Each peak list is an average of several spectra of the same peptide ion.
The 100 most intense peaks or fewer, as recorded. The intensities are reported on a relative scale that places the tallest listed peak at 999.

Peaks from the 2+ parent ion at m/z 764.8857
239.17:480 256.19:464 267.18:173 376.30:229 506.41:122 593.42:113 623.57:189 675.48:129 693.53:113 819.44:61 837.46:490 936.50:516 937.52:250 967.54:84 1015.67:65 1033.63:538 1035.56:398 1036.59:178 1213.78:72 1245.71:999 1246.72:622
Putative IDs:
#1 WPPLVVSGSDDGTAK	good, 90%
Modifications: none | Formula: C68H105N17O23 | Matched intensity: 78% | Bonds covered: 6 of 14
What each peak is: y4+ at 376.30, y7+ at 693.53, y9+ at 837.46, y10+ at 936.50, y11+ at 1035.56, y13+ at 1245.71, y13++ at 623.57, b5+ at 593.42, y9-H2O+ at 819.44, b2-NH3+ at 267.18, a2+ at 256.19, b6-NH3+ or y7-H2O+ at 675.48, y10+ M+1 at 937.52, y11+ M+1 at 1036.59, y13+ M+1 at 1246.72

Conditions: The sample was sourced from Zea mays. Method used for fragmentation: HCD. MS2 resolution: low (0.5 m/z tolerance).